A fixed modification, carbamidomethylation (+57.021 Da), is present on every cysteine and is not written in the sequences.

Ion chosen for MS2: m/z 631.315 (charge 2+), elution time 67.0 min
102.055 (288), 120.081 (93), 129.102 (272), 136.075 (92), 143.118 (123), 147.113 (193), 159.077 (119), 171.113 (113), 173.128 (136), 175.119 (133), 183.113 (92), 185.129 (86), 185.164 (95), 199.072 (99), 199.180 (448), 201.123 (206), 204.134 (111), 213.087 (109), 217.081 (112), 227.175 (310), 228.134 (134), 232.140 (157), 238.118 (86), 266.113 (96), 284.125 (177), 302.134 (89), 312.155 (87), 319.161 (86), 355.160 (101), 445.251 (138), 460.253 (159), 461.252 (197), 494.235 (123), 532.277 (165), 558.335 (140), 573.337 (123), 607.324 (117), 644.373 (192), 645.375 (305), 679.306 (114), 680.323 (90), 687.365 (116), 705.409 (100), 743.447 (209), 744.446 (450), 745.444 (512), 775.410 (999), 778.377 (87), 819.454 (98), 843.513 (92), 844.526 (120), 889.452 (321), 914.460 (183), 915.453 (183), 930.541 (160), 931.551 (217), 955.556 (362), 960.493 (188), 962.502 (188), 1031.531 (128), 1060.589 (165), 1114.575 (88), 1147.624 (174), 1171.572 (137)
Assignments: y1 = 175.119, y2 = 232.140, y4 = 494.235, y5 = 607.324, y7 = 775.410, y8 = 889.452, y9 = 960.493, y10 = 1031.531, b3 = 302.134, b9 = 915.453, y11-18 = 1114.575, b2-18 = 213.087, b3-18 = 284.125, b4-18 = 355.160, a1 = 102.055, immonium F = 120.081
Ranked matches:
* ETAANPALFDGR - 99%
Chemical formula: C54H84N16O19; Theoretical neutral mass: 1260.6099 Da; Order not shown by the fragments: E1-T2, P6-A7

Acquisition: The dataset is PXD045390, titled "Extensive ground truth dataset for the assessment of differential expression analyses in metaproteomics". For digestion, trypsin was used. Mass spectrometer Orbitrap Exploris 480, fragmentation HCD.